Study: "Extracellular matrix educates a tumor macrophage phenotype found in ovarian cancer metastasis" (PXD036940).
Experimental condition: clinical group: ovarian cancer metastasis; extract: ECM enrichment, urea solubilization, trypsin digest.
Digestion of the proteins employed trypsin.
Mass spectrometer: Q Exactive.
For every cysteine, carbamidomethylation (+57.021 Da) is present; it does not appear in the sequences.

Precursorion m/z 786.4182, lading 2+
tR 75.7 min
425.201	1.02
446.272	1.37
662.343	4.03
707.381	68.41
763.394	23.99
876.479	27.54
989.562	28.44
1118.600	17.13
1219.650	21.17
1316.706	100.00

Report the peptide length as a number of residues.
A total of 15 residues.

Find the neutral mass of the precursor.
1570.822 Da, i.e. (m/z − 1.00728) × 2.

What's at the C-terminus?
R, that is, arginine.

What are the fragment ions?
446.272: y4, 662.343: y6 +SE, 763.394: y7 +T, 876.479: y8 +I, 989.562: y9 +L, 1118.600: y10 +E, 1219.650: y11 +T, 1316.706: y12 +P, 707.381: y13(2+) +P, 425.201: int PPTE

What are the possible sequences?
TGPPTELITSEVTAR, probability 0.99